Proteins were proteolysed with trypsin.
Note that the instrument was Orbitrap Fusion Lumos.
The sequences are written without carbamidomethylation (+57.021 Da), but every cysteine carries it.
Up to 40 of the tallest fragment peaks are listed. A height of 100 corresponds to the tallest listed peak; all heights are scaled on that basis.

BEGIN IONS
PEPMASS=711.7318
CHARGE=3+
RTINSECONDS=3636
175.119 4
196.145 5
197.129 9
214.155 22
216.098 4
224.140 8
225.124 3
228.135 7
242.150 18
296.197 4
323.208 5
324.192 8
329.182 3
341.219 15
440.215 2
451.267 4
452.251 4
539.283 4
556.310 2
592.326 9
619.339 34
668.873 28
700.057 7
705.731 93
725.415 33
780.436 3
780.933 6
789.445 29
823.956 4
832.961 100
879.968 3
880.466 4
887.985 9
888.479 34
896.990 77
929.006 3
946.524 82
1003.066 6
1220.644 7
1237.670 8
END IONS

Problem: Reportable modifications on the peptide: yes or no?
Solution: No, none.

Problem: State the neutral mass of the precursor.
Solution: Take the m/z, subtract 1.00728, multiply what remains by 3, and you get 2132.174 Da.

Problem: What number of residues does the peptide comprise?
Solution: Residues: 18.

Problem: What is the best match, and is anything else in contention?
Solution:
- QLVQSQIVPIFGYSELRR (0.99)

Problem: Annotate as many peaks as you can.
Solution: 175.119 is y1, 197.129 is internal VP, 214.155 is a2, 216.098 is internal QS, 224.140 is b2-H2O, 225.124 is b2-NH3, 228.135 is internal VQ, 242.150 is b2, 323.208 is b3-H2O, 324.192 is b3-NH3, 329.182 is internal SQI, 341.219 is b3, 451.267 is b4-H2O, 452.251 is b4-NH3, 539.283 is b5-NH3, 556.310 is b5, 619.339 is y10^2, 668.873 is y11^2, 705.731 is precursor-H2O^3, 725.415 is y12^2, 780.933 is y13-NH3^2, 789.445 is y13^2, 823.956 is y14-H2O^2, 832.961 is y14^2, 880.466 is y7, 887.985 is y15-H2O^2, 888.479 is y15-NH3^2, 896.990 is y15^2, 946.524 is y16^2, 1003.066 is y17^2, 1220.644 is y10-NH3, 1237.670 is y10

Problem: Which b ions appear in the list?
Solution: b2, b3 and b5.

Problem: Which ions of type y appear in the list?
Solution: y1, y7, y10, y11, y12, y13, y14, y15, y16 and y17.

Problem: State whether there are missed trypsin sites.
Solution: The count is 1, after R17.